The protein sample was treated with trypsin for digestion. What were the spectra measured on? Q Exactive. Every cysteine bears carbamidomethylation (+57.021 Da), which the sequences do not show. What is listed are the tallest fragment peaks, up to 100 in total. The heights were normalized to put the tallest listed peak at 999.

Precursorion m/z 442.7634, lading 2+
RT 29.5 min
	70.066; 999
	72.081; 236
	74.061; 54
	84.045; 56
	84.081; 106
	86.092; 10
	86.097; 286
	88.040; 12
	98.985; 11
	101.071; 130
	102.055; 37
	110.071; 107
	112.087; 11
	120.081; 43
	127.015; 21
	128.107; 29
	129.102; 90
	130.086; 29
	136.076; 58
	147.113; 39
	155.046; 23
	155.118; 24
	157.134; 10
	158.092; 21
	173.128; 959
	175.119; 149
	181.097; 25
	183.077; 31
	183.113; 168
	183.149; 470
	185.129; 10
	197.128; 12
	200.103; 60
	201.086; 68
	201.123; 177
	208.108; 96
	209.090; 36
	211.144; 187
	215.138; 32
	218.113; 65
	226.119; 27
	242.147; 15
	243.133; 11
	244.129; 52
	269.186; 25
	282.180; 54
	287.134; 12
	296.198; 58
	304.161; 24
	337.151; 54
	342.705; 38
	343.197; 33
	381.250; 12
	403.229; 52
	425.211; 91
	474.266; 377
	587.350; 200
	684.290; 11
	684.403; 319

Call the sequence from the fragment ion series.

For the precursor at m/z 442.7634 in charge state 2+, the neutral mass is 883.512 Da.

y series, C-terminal residue first, counted from water plus a proton (19.018):
y1 175.119: +156.101 = R
y2 304.161: +129.042 = E
y3 403.229: +99.068 = V
y4 474.266: +71.037 = A
y5 587.350: +113.084 = L/I
y6 684.403: +97.053 = P
From the last y ion to the whole peptide (MH+): 200.12 = a mass that would fit L/I + S, or T + V

Reading, N- to C-terminus: <200.12>PLAVER (unresolved stretches are given as masses). L is written for L/I.

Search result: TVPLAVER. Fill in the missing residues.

200.12 = TV (calculated 200.116)
Calculated mass 883.513 Da; observed 883.512 Da.

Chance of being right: 99%
Explained peaks: y1 175.119; y2 304.161; y3 403.229; y4 474.266; y5 587.350; y6 684.403; y6++ 342.705; b2 201.123; y1-NH3 158.092; y2-NH3 287.134; b2-H2O 183.113; a1 74.061; a2 173.128; internal LA-CO 157.134; internal PL-CO 183.149; internal LA 185.129; internal VP 197.128; internal PL 211.144; internal PLA 282.180; internal VPLA 381.250; immonium P 70.066; immonium V 72.081; immonium E-H2O 84.045; immonium L/I 86.097; immonium E 102.055; immonium R-NH3 112.087